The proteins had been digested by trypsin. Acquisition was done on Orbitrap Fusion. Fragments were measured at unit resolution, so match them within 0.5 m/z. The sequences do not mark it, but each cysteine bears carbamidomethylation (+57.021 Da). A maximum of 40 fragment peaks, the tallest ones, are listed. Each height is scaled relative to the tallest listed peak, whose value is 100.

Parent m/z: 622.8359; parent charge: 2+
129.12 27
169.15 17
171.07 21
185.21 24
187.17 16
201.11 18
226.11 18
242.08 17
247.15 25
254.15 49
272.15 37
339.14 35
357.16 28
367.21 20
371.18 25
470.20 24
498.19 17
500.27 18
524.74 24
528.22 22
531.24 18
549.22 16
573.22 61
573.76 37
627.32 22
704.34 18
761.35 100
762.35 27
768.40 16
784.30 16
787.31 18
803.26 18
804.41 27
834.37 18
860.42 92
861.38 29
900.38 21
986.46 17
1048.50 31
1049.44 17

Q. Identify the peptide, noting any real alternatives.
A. IGTIVGGFHESK
P(correct): 0.98

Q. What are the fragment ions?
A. {"129.12": "y1-H2O", "171.07": "b2", "254.15": "b3-H2O", "272.15": "b3", "357.16": "a4", "367.21": "b4-H2O", "500.27": "y4", "704.34": "y6", "761.35": "y7", "762.35": "y7+i", "860.42": "y8", "861.38": "y8+i"}

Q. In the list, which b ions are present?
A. b2 and b3.

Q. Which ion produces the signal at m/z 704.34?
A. Ion y6 is the peak at m/z 704.34: the last 6 residues (GFHESK), charge 1+.